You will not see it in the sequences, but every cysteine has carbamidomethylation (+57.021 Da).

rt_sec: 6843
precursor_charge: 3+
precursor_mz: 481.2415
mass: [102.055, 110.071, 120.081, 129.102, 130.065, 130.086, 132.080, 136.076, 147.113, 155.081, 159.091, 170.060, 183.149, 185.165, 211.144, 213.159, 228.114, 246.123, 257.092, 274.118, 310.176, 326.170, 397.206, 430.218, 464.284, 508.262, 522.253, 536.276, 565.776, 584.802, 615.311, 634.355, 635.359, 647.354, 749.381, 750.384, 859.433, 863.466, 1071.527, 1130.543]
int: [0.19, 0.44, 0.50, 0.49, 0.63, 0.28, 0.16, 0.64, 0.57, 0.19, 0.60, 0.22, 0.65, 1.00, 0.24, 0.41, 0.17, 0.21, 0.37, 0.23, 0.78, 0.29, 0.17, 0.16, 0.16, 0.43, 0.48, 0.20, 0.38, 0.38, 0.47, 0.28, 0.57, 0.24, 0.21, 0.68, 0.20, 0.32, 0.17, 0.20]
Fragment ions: {"147.113": "y1 +K", "310.176": "y2 +Y", "522.253": "y4 +PD", "536.276": "y9 2+", "584.802": "y10 2+ +P", "274.118": "b2 +WS", "129.102": "y1-H2O", "130.086": "y1-NH3", "246.123": "a2", "397.206": "PGLE internal", "647.354": "PGLELH internal", "102.055": "Imm-E", "110.071": "Imm-H", "136.076": "Imm-Y", "159.091": "Imm-W"}
Top hit: WSPGLELHPDYK
Confidence: 90%
Alternatives: -
PTMs: none; Molecular formula: C68H96N16O19; Mass error: -0.8 ppm; From protein: Deoxynucleoside triphosphate triphosphohydrolase SAMHD1 (SAMHD1, Q9Y3Z3); Species: Homo sapiens; Measured neutral mass: 1440.703 Da

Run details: The sample was obtained from Homo sapiens. Fragmentation = HCD.